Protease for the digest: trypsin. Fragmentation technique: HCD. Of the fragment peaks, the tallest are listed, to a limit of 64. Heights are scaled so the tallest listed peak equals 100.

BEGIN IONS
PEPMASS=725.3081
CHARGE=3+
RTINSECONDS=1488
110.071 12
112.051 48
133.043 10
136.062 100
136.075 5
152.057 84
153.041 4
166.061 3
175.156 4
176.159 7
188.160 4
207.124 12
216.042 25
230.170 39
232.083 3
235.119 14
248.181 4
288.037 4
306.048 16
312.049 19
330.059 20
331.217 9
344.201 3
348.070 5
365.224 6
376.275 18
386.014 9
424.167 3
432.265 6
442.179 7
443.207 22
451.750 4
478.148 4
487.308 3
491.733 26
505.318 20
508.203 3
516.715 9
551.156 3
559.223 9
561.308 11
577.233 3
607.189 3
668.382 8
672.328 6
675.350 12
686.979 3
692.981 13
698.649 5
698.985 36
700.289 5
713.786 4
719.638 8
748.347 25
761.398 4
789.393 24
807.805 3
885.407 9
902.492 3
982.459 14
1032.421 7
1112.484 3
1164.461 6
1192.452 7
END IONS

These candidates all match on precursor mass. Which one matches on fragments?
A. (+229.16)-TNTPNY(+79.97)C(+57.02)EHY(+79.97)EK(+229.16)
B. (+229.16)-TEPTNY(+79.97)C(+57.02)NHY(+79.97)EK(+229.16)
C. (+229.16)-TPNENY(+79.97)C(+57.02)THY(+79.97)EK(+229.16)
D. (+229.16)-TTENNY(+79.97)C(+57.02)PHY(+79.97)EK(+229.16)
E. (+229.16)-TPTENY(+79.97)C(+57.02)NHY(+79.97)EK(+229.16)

Answer: D
For the b and y ions, the match counts are 7 for A, 7 for B, 7 for C, 15 for D and 7 for E.

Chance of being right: 0.99
Annotation:
  110.071 H immonium
  133.043 C(cam) immonium
  136.075 Y immonium
  216.042 Y(ph) immonium
  230.170 whole tag
  331.217 b1
  376.275 y1
  432.265 b2
  443.207 y4++
  478.148 int PHY(+79.97)
  487.308 y2-H2O
  491.733 y5++
  505.318 y2
  561.308 b3
  607.189 int PHY(+79.97)E
  675.350 b4
  713.786 b9++
  719.638 precursor-NH3+++
  748.347 y3
  761.398 a5
  789.393 b5
  885.407 y4
  982.459 y5
  1032.421 b6
  1164.461 a7
  1192.452 b7